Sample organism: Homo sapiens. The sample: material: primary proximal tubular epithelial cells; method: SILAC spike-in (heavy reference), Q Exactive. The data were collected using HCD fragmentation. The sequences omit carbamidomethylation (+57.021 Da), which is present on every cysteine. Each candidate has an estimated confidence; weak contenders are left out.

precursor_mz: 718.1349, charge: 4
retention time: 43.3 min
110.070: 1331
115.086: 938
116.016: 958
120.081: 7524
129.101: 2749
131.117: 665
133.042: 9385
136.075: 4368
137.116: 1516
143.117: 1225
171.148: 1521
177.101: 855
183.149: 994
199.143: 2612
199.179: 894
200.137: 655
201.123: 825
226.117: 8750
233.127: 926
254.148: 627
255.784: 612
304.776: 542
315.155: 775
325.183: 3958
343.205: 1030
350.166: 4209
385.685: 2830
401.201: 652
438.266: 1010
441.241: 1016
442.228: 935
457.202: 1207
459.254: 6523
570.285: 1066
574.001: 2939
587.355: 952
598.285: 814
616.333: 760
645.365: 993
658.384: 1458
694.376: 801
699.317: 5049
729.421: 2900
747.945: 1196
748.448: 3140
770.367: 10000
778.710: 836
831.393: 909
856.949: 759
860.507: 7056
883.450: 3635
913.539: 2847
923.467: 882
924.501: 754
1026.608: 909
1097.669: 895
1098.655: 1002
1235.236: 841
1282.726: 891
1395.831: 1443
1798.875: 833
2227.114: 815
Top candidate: [Carbamyl]-M[Oxidation]SASQLEALCPQVINAALALAAKPQSK (very likely, 90%)
Molecular formula: C122H209N35O40S2; Calculated monoisotopic mass: 2868.4837 Da; Mass error: +9.3 ppm; Explained intensity: 37%; Cleavages seen: 11 of 26; Protein's organism: Homo sapiens; Observed mass: 2868.510 Da
Assignments: 129.101 y1-H2O | 133.042 immonium C(cam) | 325.183 int(PQV) | 438.266 int(PQVI) | 441.241 y4-H2O | 442.228 y4-NH3 | 459.254 y4 | 574.001 y17 3+ | 587.355 y5 | 658.384 y6 | 729.421 y7 | 747.945 y15 2+ | 860.507 y17 2+ | 913.539 y9 | 1026.608 y10 | 1097.669 y11 | 1282.726 y13 | 1395.831 y14